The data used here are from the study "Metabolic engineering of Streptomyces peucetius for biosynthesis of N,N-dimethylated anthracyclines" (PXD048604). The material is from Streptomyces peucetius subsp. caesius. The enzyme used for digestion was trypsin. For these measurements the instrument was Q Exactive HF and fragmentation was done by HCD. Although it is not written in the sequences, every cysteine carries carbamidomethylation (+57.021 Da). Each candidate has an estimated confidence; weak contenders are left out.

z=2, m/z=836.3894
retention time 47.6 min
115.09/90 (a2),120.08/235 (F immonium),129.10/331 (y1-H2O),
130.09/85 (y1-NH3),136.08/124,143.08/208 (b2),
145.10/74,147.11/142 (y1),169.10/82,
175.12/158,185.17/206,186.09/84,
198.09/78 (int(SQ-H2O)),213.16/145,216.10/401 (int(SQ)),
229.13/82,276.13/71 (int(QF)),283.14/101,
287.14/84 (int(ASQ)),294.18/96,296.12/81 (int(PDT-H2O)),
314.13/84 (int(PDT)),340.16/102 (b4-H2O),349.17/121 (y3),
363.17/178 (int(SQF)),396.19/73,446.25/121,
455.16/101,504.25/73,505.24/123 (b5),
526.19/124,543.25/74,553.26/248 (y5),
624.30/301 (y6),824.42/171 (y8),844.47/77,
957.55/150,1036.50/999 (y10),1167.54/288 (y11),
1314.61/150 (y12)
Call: AASQFMPDTVAGFSDK
Probability: 0.99
Modified residues: none | Elemental formula: C73H110N18O25S | Calculated monoisotopic mass: 1670.7610 Da | Mass error: +1.9 ppm | Share of listed intensity explained: 70% | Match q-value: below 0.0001 | Neutral mass: 1670.764 Da | Order taken from the database: S3-Q4, P7-D8, T9-V10, G12-F13, S14-D15